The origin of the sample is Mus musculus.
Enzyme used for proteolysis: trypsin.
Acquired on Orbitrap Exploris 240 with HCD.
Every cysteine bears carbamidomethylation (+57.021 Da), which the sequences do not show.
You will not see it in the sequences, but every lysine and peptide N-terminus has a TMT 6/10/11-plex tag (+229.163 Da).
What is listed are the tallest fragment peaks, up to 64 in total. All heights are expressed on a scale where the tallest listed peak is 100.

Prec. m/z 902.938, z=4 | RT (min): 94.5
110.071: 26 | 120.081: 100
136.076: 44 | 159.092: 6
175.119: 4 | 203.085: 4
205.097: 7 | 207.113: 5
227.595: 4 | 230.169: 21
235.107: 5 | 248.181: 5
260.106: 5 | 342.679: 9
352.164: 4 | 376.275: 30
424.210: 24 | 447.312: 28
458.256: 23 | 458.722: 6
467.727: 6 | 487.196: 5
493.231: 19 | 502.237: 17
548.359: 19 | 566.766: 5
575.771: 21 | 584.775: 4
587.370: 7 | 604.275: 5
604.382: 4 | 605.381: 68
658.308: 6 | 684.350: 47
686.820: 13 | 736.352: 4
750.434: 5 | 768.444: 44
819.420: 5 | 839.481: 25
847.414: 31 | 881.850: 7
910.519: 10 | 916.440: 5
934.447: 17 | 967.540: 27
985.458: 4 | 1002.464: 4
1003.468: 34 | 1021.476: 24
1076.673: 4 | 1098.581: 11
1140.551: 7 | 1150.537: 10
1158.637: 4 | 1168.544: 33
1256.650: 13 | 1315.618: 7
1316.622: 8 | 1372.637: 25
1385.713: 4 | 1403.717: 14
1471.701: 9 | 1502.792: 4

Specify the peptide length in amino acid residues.
A total of 31 residues.

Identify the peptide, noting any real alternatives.
- NNPEYSSFFGVMGASSAMVFSAMGAAYGTAK: 0.99

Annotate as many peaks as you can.
120.08 = imm(F), 136.08 = imm(Y), 203.09 = internal AM, 205.10 = internal FG, 207.11 = internal SF-28, 230.17 = intact tag, 235.11 = internal SF, 260.11 = internal MGA, 352.16 = internal FFG, 376.28 = y1, 447.31 = y2, 458.26 = b2, 548.36 = y3, 587.37 = y4-18, 605.38 = y4, 684.35 = b4, 750.43 = y5-18, 768.44 = y5, 819.42 = a5, 839.48 = y6, 847.41 = b5, 910.52 = y7, 916.44 = b6-18, 934.45 = b6, 967.54 = y8, 1003.47 = b7-18, 1021.48 = b7, 1098.58 = y9, 1140.55 = a8, 1150.54 = b8-18, 1168.54 = b8, 1256.65 = y11, 1315.62 = b9, 1316.62 = b9+i, 1372.64 = b10, 1385.71 = y12-18, 1403.72 = y12, 1471.70 = b11, 1502.79 = y13

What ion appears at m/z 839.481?
m/z: 839.481 | Ion: y6 | Description: the last 6 residues (AYGTAK), charge 1+